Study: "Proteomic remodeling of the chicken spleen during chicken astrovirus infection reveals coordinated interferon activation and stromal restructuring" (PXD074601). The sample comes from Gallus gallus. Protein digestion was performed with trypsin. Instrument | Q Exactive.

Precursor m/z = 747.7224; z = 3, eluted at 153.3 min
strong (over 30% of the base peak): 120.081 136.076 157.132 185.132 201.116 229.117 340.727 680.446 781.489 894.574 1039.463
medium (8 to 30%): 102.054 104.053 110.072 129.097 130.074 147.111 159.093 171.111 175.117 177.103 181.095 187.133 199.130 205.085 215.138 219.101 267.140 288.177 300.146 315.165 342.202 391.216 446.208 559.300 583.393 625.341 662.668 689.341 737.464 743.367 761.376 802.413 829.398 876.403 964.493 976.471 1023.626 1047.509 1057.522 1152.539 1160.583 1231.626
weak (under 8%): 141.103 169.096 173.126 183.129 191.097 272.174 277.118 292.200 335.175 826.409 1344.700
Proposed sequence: ALAPTWEQLALAFEHSETVK
Assignment confidence: 0.90
Formula: C103H157N25O31
Theoretical neutral mass: 2240.1477 Da
Error: -1.1 ppm
Intensity explained: 26%
Backbone bonds with an ion: 9 of 19
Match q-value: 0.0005
Order not shown by the fragments: A1-L2, P4-Q8, E14-V19
Fragment assignments:
120.08	Imm-F
185.13	b2+
157.13	a2+
159.09	Imm-W
1231.63	y11+
1047.51	y9+
147.11	y1+
976.47	y8+
110.07	Imm-H
1160.58	y10+
662.67	y17+++
102.05	Imm-E
829.40	y7+
1344.70	y12+